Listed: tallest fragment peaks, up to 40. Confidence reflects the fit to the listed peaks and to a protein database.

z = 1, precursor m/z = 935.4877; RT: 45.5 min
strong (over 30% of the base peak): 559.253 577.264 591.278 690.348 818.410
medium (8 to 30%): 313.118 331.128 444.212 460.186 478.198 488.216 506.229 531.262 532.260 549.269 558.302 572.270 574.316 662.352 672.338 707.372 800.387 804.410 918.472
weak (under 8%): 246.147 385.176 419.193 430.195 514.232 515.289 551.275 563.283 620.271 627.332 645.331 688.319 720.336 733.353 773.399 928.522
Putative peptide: FVDGSAIQV
How sure: confident, 99%
Not ruled out: none
Theoretical neutral mass: 934.4760 Da; Mass error: +4.7 ppm; Explained intensity: 61%; Bond coverage: 6 of 8; Protein: SPATS2-like protein (SPATS2L, Q9NUQ6); Measured neutral mass: 934.480 Da
Peak annotations:
| m/z | ion |
|---|---|
| 577.26 | b6 |
| 690.35 | b7 |
| 559.25 | b6-H2O |
| 818.41 | b8 |
| 662.35 | a7 |
| 672.34 | b7-H2O |
| 549.27 | a6 |
| 331.13 | internal-DGSA |
| 918.47 | precursor-NH3 |
| 488.22 | b5-H2O |
| 506.23 | b5 |
| 574.32 | y6 |
| 800.39 | b8-H2O |
| 419.19 | b4 |
| 246.15 | y2 |

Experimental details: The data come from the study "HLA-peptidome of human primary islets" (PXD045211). Derived from Homo sapiens. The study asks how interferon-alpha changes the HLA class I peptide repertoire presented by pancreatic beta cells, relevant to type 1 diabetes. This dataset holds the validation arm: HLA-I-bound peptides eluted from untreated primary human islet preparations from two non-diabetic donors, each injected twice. The sample: material: pancreatic islets; clinical group: non-diabetic donor; treatment: none (untreated); extract: HLA class I-bound peptides (W6/32 immunoprecipitation). Digestion: none; peptides measured without protease treatment. What were the spectra measured on? timsTOF SCP.